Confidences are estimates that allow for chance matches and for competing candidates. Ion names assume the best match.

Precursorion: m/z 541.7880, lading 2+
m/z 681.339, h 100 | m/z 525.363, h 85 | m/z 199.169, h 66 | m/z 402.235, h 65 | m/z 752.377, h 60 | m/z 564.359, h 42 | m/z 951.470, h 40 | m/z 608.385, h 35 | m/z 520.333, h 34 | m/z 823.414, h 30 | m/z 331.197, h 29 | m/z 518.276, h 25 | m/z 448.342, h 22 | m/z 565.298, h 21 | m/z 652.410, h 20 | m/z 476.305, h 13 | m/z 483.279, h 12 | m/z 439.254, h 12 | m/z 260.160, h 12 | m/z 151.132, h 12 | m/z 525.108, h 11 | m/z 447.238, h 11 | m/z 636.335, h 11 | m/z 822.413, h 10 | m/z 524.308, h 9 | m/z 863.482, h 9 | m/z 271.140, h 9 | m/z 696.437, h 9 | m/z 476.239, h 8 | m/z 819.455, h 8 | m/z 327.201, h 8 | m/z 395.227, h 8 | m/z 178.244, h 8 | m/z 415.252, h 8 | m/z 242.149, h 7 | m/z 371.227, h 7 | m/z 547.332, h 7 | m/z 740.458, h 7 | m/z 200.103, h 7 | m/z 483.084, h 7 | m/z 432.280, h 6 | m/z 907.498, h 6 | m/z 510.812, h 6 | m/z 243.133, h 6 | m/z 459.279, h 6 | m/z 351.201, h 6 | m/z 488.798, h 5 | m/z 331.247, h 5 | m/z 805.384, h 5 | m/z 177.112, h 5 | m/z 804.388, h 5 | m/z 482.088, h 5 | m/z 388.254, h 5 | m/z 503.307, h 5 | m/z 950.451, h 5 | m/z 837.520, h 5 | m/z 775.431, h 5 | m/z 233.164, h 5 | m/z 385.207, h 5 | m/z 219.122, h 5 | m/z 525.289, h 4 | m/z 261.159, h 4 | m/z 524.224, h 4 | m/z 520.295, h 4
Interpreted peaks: 260.160 (y2) | 331.197 (y3) | 402.235 (y4) | 565.298 (y5) | 636.335 (y6) | 822.413 (y7) | 261.159 (b2) | 447.238 (b3) | 518.276 (b4) | 681.339 (b5) | 752.377 (b6) | 823.414 (b7) | 951.470 (b8) | 242.149 (y2-H2O) | 243.133 (y2-NH3) | 385.207 (y4-NH3) | 805.384 (y7-NH3) | 233.164 (a2) | 200.103 (int. AQ) | 271.140 (int. AAQ)
Possible sequences:
1. FLWAYAAQL (99%)
Modifications: none; Calculated monoisotopic mass: 1081.5597 Da; Explained intensity: 45%; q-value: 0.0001; Protein: Putative E3 ubiquitin-protein ligase UBR7 (UBR7, Q8N806); Neutral mass: 1081.561 Da; Order taken from the database: F1-L2

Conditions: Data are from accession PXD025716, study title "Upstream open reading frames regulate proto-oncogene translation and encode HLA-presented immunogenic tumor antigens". This sample is of Homo sapiens origin. Experimental condition: material: CD34-enriched hematopoietic progenitor cells from mobilized blood; clinical group: benign (no hematological malignancy); extract: HLA class I peptides (W6/32 immunoaffinity); method: nano-LC-MS/MS, Orbitrap Fusion Lumos, CID, positive. Digestion enzyme: none used. How were the ions fragmented? By CID.